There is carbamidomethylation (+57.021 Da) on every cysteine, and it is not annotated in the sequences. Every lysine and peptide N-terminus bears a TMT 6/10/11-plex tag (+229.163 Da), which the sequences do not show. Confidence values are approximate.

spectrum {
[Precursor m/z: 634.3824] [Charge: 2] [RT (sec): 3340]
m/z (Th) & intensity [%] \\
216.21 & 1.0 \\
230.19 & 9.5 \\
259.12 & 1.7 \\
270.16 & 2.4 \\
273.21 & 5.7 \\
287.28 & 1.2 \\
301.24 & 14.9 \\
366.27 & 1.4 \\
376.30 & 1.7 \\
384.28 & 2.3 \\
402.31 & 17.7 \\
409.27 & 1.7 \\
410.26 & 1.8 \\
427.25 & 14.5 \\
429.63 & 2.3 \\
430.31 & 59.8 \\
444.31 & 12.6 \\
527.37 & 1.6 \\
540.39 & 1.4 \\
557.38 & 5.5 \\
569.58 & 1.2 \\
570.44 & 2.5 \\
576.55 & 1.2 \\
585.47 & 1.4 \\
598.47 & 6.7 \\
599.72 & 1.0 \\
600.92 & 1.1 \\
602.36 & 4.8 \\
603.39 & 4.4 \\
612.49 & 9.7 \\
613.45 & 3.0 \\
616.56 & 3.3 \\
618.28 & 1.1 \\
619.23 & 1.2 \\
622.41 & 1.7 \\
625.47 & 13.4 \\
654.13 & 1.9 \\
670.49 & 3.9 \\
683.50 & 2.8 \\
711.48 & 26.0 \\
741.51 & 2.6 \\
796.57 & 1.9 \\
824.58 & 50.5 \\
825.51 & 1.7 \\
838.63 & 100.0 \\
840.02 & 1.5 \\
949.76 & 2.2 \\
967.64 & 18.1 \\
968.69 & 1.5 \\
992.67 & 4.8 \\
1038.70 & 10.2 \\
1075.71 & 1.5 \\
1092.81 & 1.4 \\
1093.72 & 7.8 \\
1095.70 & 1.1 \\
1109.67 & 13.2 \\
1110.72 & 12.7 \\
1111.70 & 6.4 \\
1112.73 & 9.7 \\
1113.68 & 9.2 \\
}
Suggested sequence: AEPAIIPATR - 99%
Modifications: only the fixed ones; Theoretical neutral mass: 1266.7499 Da; Cleavages seen: 8 of 9; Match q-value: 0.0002; Protein: Katanin p80 WD40 repeat-containing subunit B1 (KATNB1, Q9BVA0)
Peak labels: 273.21 a1, 301.24 b1, 402.31 a2, 427.25 y4-NH3, 430.31 b2, 444.31 y4, 557.38 y5, 570.44 a4, 598.47 b4, 625.47 precursor-H2O²⁺, 670.49 y6, 683.50 a5, 711.48 b5, 741.51 y7, 824.58 b6, 825.51 b6 13C, 838.63 y8, 949.76 y9-H2O, 967.64 y9, 968.69 y9 13C, 992.67 b8, 1093.72 b9

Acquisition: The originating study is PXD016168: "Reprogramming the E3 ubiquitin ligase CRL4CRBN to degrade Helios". Sample: Homo sapiens. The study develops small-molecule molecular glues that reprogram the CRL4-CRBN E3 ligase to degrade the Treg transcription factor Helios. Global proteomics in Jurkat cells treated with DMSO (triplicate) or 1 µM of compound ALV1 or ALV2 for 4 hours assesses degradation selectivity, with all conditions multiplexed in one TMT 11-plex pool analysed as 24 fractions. Sample details: run type: fraction series; strain: Jurkat; material: cells; health: T-cell acute lymphoblastic leukemia cell line; time: 4 hours; tmt channels: vehicle (DMSO) x3, ALV1 1 µM, ALV2 1 µM; fraction: 16. Proteins were cut into peptides with trypsin. Spectra from Orbitrap Fusion Lumos, fragmentation method CID. Expect fragment mass errors of up to 0.5 m/z.